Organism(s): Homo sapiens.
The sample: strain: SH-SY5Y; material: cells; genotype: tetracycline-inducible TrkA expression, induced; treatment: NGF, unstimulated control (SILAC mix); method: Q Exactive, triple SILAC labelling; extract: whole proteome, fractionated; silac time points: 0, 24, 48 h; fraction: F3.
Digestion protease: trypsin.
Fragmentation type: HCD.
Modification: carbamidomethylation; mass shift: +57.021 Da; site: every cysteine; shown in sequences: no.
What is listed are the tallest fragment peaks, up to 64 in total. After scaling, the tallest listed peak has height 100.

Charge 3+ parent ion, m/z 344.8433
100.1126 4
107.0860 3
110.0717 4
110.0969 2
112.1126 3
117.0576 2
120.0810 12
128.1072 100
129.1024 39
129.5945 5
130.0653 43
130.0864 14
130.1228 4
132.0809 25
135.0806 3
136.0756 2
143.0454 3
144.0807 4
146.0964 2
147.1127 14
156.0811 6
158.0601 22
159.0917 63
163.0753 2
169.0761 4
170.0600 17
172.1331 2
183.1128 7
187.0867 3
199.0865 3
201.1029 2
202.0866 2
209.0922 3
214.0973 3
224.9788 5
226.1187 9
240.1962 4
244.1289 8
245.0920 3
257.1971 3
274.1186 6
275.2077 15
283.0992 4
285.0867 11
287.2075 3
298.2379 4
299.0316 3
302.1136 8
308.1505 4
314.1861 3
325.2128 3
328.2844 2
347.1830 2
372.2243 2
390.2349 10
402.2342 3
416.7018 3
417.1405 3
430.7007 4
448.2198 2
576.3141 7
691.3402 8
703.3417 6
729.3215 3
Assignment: [Acetyl]-LWDWDKK, very strong
Elemental formula: C50H69N11O13; Calculated monoisotopic mass: 1031.5076 Da; Precursor mass error: +0.4 ppm; Matched intensity: 54%
Peak identities:
mz,ion
128.1072,a1
129.1024,y1-H2O
129.5945,y2-NH3 2+
130.0864,y1-NH3
147.1127,y1
159.0917,Imm-W
244.1289,DK internal
257.1971,y2-H2O
274.1186,WD-CO internal
275.2077,y2
302.1136,WD internal
314.1861,a2
372.2243,y3-H2O
390.2349,y3
417.1405,DWD internal
430.7007,y6-NH3 2+
576.3141,y4
691.3402,y5